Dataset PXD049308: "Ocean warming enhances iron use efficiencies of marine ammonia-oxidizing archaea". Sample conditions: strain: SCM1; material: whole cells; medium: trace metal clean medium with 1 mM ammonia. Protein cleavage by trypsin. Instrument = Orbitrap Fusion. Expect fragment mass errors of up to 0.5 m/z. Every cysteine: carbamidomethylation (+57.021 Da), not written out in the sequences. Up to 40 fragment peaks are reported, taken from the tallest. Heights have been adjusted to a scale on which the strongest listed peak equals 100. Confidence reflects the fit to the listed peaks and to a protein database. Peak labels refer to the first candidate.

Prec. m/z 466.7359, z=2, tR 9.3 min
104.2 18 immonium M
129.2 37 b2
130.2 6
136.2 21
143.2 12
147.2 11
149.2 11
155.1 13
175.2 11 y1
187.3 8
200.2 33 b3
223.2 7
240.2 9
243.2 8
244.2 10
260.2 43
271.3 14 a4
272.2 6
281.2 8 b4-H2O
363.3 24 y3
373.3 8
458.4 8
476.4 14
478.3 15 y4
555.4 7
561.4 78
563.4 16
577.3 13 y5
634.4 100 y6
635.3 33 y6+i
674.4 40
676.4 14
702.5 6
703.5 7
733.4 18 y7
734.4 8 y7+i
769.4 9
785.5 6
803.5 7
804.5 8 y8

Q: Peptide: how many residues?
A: 10 residues in total.

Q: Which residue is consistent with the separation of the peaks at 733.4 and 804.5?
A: A difference of 71.1 is observed; it matches alanine (A), residue mass 71.0.

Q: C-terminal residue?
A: Arginine, i.e. R.

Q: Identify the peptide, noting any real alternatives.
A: AGAVGVDMGR - confident, 99%

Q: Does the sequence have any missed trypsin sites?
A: No site was missed.

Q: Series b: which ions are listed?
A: b2 and b3.